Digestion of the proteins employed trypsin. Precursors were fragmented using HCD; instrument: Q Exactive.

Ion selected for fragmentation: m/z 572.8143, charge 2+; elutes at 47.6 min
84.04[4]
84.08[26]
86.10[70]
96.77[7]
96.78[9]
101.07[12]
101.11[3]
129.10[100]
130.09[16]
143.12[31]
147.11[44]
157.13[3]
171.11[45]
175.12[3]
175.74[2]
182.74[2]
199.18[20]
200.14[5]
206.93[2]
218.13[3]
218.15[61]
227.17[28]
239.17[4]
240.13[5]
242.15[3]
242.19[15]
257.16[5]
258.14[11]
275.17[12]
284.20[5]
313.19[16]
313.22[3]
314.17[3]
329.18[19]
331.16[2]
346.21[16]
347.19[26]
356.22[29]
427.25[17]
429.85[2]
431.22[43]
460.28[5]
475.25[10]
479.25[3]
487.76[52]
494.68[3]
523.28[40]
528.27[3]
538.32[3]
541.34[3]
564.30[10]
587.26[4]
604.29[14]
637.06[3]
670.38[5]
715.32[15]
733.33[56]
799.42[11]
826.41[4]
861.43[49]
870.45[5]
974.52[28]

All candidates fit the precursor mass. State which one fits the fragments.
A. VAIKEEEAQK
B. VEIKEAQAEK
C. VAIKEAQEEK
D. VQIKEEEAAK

Answer: A (VAIKEEEAQK).

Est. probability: 0.99
Assigned peaks: 147.11 is y1+ | 275.17 is y2+ | 346.21 is y3+ | 475.25 is y4+ | 604.29 is y5+ | 733.33 is y6+ | 861.43 is y7+ | 431.22 is y7++ | 974.52 is y8+ | 487.76 is y8++ | 523.28 is y9++ | 171.11 is b2+ | 284.20 is b3+ | 541.34 is b5+ | 670.38 is b6+ | 799.42 is b7+ | 870.45 is b8+ | 129.10 is y1-H2O+ | 130.09 is y1-NH3+ | 257.16 is y2-H2O+ | 258.14 is y2-NH3+ | 329.18 is y3-NH3+ | 587.26 is y5-NH3+ | 715.32 is y6-H2O+ | 479.25 is y8-NH3++ | 143.12 is a2+ | 564.30 is prec-NH3++ | 242.19 is internal IK | 84.04 is imm. E-H2O | 84.08 is imm. K-NH3 | 86.10 is imm. L/I | 101.07 is imm. Q | 101.11 is imm. K